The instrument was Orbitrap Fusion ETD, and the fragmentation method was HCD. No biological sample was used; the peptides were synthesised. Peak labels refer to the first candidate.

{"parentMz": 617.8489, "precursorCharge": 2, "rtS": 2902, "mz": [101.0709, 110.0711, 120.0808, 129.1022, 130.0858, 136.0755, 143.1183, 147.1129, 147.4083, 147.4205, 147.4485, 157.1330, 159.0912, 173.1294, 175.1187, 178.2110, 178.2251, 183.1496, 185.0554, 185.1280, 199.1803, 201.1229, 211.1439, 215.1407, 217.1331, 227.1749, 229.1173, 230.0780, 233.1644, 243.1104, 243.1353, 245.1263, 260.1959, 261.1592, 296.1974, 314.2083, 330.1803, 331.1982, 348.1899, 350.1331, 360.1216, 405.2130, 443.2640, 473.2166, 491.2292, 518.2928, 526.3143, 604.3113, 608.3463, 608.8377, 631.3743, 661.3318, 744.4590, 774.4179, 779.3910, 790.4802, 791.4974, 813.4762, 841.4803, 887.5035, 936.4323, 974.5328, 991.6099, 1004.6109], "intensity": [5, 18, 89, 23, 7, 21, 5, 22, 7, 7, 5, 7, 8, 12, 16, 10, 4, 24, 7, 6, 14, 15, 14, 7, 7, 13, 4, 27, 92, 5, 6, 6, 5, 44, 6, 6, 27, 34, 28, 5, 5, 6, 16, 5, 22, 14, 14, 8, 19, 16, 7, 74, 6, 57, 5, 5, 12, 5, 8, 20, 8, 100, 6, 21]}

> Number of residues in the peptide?
11 residues long.

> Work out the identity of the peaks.
120.08 is imm. F | 129.10 is y1-H2O | 130.09 is y1-NH3 | 147.11 is y1 | 173.13 is internal-LS-CO | 199.18 is internal-LL-CO | 201.12 is internal-LS | 227.17 is internal-LL | 233.16 is a2 | 261.16 is b2 | 296.20 is internal-LSL-H2O | 314.21 is internal-LSL | 330.18 is b3-H2O | 331.20 is y3 | 348.19 is b3 | 443.26 is b4-H2O | 473.22 is y4-H2O | 491.23 is y4 | 604.31 is y5 | 608.84 is parent-H2O^2 | 631.37 is b6 | 661.33 is y6 | 744.46 is b7 | 774.42 is y7 | 887.50 is y8 | 974.53 is y9

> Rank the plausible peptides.
FLSLLGLC[Carbamidomethyl]PSK
Chance of being right: 99%